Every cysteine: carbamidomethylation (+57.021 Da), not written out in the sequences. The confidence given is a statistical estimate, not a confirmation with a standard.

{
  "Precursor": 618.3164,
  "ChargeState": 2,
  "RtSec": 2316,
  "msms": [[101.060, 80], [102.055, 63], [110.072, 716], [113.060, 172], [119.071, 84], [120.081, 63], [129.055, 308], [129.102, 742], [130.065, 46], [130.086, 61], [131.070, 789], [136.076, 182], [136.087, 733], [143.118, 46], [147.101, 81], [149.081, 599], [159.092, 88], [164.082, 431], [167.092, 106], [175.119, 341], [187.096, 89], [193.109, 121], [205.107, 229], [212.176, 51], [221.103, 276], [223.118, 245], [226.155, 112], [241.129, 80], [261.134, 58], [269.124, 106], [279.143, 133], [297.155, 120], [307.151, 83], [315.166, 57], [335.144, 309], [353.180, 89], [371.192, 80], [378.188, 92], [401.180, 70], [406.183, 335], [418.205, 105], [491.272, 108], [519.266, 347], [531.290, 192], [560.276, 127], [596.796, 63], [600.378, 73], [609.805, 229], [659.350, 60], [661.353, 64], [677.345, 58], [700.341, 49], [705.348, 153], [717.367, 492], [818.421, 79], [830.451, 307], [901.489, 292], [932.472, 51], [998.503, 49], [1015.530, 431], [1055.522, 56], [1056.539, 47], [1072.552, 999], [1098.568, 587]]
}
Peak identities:
175.119  y1 +R
418.205  y3 +NE
531.290  y4 +L
717.367  y5 +W
830.451  y6 +L
901.489  y7 +A
1015.530  y8 +N
1072.552  y9 +G
164.082  b1 +(+26)-H
221.103  b2 +G
335.144  b3 +N
406.183  b4 +A
519.266  b5 +L
705.348  b6 +W
353.180  b6 2+
932.472  b8 +LN
401.180  y3-NH3
700.341  y5-NH3
998.503  y8-NH3
1055.522  y9-NH3
136.087  a1
193.109  a2
307.151  a3
378.188  a4
491.272  a5
609.805  parent-NH3 2+
102.055  E immonium
110.072  H immonium
159.092  W immonium
Rank 1: (+26)-HGNALWLNER
Confidence in the match: 0.80
Neutral mass: 1234.618 Da

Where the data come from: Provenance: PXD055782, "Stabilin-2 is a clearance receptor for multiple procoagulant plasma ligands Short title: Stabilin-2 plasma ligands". The sample was prepared from Homo sapiens. Recorded for this sample: material: cultured cells incubated with human plasma; treatment: human plasma and biotin (TurboID proximity labeling); extract: streptavidin pull-down of biotinylated proteins. Digestion of the proteins employed trypsin. The measurements used Q Exactive as the mass spectrometer and HCD for fragmentation.